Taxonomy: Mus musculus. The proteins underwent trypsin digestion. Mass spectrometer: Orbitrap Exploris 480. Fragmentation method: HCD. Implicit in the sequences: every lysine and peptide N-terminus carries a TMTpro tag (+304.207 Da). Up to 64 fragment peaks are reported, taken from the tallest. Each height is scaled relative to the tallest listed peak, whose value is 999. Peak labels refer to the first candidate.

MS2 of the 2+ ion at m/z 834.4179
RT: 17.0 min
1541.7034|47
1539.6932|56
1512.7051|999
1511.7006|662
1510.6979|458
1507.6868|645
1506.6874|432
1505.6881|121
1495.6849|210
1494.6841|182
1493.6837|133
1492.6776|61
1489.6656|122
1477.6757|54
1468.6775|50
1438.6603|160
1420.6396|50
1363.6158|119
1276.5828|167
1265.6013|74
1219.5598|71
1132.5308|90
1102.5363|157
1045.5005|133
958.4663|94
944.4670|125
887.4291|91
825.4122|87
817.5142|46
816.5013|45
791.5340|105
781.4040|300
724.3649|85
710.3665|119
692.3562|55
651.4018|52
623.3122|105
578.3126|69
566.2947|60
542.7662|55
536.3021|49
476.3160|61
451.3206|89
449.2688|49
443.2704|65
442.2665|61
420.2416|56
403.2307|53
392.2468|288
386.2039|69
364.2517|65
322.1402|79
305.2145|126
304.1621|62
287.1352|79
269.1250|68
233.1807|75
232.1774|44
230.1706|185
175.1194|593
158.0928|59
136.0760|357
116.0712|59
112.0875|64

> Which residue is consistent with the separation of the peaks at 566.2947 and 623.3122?
The peaks are 57.0175 apart, matching glycine (G) with residue mass 57.0215.

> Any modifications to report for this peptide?
No, nothing to report.

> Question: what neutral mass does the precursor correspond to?
With 1.00728 as the proton mass, (m/z − 1.00728) × 2 = 1666.821 Da.

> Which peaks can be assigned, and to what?
* 175.1194 = y1 +R
* 304.1621 = y2 +E
* 403.2307 = y3 +V
* 566.2947 = y4 +Y
* 623.3122 = y5 +G
* 724.3649 = y6 +T
* 887.4291 = y7 +Y
* 958.4663 = y8 +A
* 1132.5308 = y10 +SS
* 1219.5598 = y11 +S
* 1276.5828 = y12 +G
* 392.2468 = b1 +S
* 449.2688 = b2 +G
* 536.3021 = b3 +S
* 710.3665 = b5 +SS
* 781.4040 = b6 +A
* 944.4670 = b7 +Y
* 1102.5363 = b9 +TG
* 1265.6013 = b10 +Y
* 158.0928 = y1-NH3
* 287.1352 = y2-NH3
* 386.2039 = y3-NH3
* 692.3562 = b5-H2O
* 364.2517 = a1
* 825.4122 = precursor-H2O++
* 322.1402 = int. SAY
* 112.0875 = Imm-R-NH3
* 136.0760 = Imm-Y
* 305.2145 = tag ion

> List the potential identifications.
1. SGSSSAYTGYVER (99%)

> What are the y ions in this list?
y1, y2, y3, y4, y5, y6, y7, y8, y10, y11 and y12.

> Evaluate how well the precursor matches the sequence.
Using the theoretical m/z of 834.4134, one obtains an error of +5.3 ppm.

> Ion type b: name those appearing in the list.
b1, b2, b3, b5, b6, b7, b9 and b10.

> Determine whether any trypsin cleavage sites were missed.
Zero.